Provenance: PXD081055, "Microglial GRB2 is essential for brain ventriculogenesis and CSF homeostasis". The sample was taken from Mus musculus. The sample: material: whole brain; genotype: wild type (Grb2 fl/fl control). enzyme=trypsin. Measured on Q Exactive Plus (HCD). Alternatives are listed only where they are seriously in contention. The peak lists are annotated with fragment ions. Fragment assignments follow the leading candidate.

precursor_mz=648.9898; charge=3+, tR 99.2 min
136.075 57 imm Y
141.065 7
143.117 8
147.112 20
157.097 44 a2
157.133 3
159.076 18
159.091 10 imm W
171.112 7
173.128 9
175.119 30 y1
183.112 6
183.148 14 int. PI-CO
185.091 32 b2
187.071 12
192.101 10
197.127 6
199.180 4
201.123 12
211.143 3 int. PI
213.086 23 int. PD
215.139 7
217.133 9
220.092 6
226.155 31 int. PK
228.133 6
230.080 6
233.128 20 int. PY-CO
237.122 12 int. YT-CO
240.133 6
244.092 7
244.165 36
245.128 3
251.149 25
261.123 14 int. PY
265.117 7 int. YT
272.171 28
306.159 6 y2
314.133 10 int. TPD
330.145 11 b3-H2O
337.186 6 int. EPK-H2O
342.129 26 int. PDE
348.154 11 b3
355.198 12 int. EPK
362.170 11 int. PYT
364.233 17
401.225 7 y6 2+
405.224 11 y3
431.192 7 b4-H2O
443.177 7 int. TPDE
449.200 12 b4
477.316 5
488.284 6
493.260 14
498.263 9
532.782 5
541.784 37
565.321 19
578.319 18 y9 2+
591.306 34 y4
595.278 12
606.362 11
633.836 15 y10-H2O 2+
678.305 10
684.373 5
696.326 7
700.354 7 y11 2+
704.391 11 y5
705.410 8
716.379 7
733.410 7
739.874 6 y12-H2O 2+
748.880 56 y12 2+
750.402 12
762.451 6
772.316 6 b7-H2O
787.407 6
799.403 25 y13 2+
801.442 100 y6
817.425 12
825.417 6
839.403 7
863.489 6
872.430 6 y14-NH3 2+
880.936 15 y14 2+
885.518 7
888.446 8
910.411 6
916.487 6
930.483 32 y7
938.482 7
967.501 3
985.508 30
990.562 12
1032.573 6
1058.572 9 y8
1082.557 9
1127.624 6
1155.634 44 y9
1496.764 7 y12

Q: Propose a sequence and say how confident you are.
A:
#1 SPYTPDEPKEPIWVMR [0.99]

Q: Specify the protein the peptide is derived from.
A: Amyloid-beta A4 precursor protein-binding family A member 1 (Apba1, B2RUJ5), residues 372 to 387.